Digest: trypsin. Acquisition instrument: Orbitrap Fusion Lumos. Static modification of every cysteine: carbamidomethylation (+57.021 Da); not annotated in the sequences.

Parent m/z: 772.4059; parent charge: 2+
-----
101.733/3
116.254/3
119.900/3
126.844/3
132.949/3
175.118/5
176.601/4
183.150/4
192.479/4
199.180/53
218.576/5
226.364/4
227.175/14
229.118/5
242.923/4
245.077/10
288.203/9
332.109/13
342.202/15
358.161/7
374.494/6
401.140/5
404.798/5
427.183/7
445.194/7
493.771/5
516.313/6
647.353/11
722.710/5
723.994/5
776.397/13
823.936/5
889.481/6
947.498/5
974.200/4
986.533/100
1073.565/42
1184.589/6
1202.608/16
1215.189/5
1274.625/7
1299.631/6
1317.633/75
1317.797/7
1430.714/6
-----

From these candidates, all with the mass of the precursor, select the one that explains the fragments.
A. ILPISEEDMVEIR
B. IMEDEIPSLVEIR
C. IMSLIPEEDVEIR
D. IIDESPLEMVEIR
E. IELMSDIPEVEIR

Which one? D, IIDESPLEMVEIR. b and y ions matched in the spectrum: 7 for A, 4 for B, 4 for C, 14 for D and 4 for E.

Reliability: confident
Peak assignments: y1 = 175.118 | y2 = 288.203 | y4 = 516.313 | y5 = 647.353 | y6 = 776.397 | y7 = 889.481 | y8 = 986.533 | y8 2+ = 493.771 | y9 = 1073.565 | y10 = 1202.608 | y11 = 1317.633 | y12 = 1430.714 | b2 = 227.175 | b3 = 342.202 | y10-H2O = 1184.589 | y11-H2O = 1299.631 | a2 = 199.180 | ID internal = 229.118 | DE internal = 245.077 | DES internal = 332.109 | IDE internal = 358.161 | IDES internal = 445.194